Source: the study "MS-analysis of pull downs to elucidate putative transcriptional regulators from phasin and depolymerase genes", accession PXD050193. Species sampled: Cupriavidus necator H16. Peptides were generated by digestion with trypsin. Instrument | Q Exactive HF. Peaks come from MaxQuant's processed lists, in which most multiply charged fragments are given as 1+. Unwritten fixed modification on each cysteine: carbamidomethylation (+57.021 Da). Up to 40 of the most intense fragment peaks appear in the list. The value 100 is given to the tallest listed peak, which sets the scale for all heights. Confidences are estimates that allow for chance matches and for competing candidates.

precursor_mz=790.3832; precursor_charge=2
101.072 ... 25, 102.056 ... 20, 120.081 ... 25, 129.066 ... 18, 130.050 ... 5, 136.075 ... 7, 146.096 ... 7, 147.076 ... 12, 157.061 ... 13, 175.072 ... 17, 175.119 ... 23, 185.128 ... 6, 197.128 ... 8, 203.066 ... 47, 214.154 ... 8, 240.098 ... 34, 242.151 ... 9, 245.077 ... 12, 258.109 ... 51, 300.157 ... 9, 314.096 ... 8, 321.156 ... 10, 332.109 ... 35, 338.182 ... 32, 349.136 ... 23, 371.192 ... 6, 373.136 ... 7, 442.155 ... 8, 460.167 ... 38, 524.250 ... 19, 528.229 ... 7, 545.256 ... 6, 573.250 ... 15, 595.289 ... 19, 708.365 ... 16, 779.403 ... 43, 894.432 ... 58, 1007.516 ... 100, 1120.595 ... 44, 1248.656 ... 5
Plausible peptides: {"SDEQIIDALAGEYR": "confident, 99%"}
Mods: none
Molecular formula: C67H106N18O26
Species: Cupriavidus necator
Observed mass: 1578.752 Da
Marked peaks:
mz,ion
101.072,imm. Q
102.056,imm. E
129.066,internal AG
136.075,imm. Y
175.072,a2
175.119,y1
185.128,internal AL
203.066,b2
214.154,internal QI-CO
240.098,internal EQ-H2O
242.151,internal QI
245.077,internal DE
258.109,internal EQ
300.157,internal IDA
314.096,b3-H2O
321.156,y2-NH3
332.109,b3
338.182,y2
371.192,internal EQI
373.136,internal DEQ
442.155,b4-H2O
460.167,b4
524.250,y4
545.256,a5
573.250,b5
595.289,y5
708.365,y6
779.403,y7
894.432,y8
1007.516,y9
1120.595,y10
1248.656,y11